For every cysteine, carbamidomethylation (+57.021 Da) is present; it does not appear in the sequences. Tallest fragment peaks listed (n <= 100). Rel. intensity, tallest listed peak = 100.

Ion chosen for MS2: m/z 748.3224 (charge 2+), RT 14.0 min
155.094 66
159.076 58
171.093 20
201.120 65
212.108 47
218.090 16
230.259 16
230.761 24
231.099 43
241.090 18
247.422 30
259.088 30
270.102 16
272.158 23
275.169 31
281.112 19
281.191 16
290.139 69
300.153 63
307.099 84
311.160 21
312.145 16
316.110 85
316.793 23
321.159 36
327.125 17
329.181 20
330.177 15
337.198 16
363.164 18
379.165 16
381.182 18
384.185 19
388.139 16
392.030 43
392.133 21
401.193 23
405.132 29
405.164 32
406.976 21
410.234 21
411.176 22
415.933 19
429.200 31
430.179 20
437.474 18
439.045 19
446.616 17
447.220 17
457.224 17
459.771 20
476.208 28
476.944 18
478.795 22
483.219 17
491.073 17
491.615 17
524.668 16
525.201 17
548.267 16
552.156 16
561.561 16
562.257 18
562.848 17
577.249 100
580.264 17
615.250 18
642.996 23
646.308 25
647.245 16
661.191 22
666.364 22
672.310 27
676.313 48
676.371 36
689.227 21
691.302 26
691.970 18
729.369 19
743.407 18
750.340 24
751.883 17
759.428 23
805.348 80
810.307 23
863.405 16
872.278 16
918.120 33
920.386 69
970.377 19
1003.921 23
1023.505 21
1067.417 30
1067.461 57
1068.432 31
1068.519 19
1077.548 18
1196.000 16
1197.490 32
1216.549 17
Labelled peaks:
290.139  y2 +DR
405.164  y3 +D
476.208  y4 +A
577.249  y5 +T
676.313  y6 +V
805.348  y7 +E
920.386  y8 +D
1067.461  y9 +F
300.153  b3 +LGE
429.200  b4 +E
691.302  b6 +FD
388.139  y3-17
272.158  a3
Assignment: LGEEFDEVTADDR - 99%
Elemental formula: C62H94N16O27
Theoretical neutral mass: 1494.6474 Da
Backbone bonds with an ion: 9 of 12
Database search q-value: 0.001
Measured neutral mass: 1494.630 Da

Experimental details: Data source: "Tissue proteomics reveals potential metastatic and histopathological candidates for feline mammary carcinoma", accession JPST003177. Digestion of the proteins employed trypsin.